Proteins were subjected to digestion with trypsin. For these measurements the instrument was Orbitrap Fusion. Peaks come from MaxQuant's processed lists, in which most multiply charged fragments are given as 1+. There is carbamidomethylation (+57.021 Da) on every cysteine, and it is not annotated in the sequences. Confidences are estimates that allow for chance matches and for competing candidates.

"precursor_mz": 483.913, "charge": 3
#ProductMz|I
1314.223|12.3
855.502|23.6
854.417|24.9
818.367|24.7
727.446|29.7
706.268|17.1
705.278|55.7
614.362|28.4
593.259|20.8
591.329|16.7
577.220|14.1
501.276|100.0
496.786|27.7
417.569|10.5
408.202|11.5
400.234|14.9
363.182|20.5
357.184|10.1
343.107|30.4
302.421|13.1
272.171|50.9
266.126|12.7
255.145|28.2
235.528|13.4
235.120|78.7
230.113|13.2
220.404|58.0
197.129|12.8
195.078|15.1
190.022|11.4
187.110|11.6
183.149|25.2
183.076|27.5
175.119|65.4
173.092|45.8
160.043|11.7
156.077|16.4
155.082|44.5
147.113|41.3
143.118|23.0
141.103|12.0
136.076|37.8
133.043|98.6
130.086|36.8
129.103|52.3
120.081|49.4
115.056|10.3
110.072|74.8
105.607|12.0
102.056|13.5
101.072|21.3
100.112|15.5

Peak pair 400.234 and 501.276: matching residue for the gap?
With a residue mass of 101.048, threonine (T) matches the gap of 101.042.

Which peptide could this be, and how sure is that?
EACPHQLLTQPR
Confidence in the match: 99%
Lower-ranked matches: none close

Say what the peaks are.
101.072 is imm Q, 102.056 is a1, 110.072 is imm H, 133.043 is imm C(cam), 173.092 is a2, 175.119 is y1, 183.076 is b2-H2O, 230.113 is int(TQ), 235.120 is int(PH), 255.145 is y2-NH3, 266.126 is int(HQ), 272.171 is y2, 343.107 is b3-H2O, 400.234 is y3, 496.786 is y8^2+, 501.276 is y4, 577.220 is b5-H2O, 614.362 is y5, 705.278 is b6-H2O, 706.268 is b6-NH3, 727.446 is y6, 818.367 is b7-H2O, 855.502 is y7